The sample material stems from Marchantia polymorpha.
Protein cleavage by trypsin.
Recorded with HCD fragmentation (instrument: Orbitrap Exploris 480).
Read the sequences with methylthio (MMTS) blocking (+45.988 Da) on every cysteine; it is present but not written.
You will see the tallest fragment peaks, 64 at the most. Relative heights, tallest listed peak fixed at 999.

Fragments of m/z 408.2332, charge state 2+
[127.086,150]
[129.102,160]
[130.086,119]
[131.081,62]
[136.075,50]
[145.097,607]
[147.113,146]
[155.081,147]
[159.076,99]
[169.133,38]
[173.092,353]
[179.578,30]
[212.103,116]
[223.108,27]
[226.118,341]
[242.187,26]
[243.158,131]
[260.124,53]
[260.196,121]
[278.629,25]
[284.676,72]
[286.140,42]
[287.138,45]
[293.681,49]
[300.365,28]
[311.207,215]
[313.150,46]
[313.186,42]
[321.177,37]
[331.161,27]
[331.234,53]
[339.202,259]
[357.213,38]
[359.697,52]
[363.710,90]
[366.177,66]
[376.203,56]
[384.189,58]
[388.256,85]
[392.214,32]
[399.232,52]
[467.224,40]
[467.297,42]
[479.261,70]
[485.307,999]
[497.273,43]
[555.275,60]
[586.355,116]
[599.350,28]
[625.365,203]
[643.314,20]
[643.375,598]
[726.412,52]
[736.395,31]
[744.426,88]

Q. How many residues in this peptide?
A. It contains 9 residues.

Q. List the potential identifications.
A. ATGTPGAIK (99%)

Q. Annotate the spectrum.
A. 129.102: y1-H2O, 130.086: y1-NH3, 131.081: int. TG-CO, 145.097: a2, 147.113: y1, 155.081: b2-H2O, 159.076: int. TG, 173.092: b2, 212.103: b3-H2O, 226.118: int. PGA, 242.187: y2-H2O, 243.158: y5^2+, 260.124: int. TGT, 260.196: y2, 284.676: y6-H2O^2+, 293.681: y6^2+, 313.150: b4-H2O, 313.186: y7-H2O^2+, 331.161: b4, 331.234: y3, 339.202: int. PGAI, 363.710: y8-H2O^2+, 388.256: y4, 399.232: precursor-H2O^2+, 467.224: b6-H2O, 485.307: y5, 586.355: y6, 625.365: y7-H2O, 643.375: y7, 726.412: y8-H2O, 744.426: y8